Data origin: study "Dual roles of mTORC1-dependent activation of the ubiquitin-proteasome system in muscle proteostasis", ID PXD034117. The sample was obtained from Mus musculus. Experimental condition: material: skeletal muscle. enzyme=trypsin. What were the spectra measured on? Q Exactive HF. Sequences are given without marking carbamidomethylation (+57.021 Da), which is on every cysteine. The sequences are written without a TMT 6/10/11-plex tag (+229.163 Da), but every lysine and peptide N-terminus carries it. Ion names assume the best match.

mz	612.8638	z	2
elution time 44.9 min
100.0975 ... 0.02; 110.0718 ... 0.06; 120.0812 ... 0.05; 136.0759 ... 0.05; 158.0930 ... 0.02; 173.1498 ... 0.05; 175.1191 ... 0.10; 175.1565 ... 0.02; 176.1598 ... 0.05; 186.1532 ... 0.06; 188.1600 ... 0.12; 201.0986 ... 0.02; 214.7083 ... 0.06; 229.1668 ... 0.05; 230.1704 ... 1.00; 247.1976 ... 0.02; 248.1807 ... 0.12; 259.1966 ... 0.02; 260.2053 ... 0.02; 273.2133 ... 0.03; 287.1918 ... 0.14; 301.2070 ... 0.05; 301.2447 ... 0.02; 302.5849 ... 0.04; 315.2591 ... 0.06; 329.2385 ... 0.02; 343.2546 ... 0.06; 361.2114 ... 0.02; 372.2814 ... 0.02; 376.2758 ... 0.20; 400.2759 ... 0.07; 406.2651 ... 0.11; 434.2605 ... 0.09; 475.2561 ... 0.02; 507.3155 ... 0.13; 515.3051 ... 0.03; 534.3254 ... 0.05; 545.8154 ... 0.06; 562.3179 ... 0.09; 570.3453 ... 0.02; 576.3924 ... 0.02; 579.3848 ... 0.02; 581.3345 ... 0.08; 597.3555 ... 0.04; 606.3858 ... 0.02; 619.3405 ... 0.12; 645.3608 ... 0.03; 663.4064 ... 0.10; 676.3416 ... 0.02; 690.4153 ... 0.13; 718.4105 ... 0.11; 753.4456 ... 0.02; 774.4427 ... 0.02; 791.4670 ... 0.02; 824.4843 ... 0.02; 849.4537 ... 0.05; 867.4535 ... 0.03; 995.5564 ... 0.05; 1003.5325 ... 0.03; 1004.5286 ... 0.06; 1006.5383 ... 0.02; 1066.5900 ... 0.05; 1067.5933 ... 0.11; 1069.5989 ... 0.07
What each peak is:
  376.2758 y1 +K
  507.3155 y2 +M
  606.3858 y3 +V
  663.4064 y4 +G
  791.4670 y5 +Q
  287.1918 b1 +G
  434.2605 b2 +F
  562.3179 b3 +Q
  619.3405 b4 +G
  718.4105 b5 +V
  849.4537 b6 +M
  774.4427 y5-NH3
  259.1966 a1
  406.2651 a2
  534.3254 a3
  690.4153 a5
  120.0812 imm. F
  230.1704 intact tag
Candidates:
* GFQGVMK (99%)
Molecular formula: C50[13C]8H95N11[15N]2O13S
Precursor mass error: +2.3 ppm
Share of listed intensity explained: 55%
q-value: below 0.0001
Precursor neutral mass: 1223.713 Da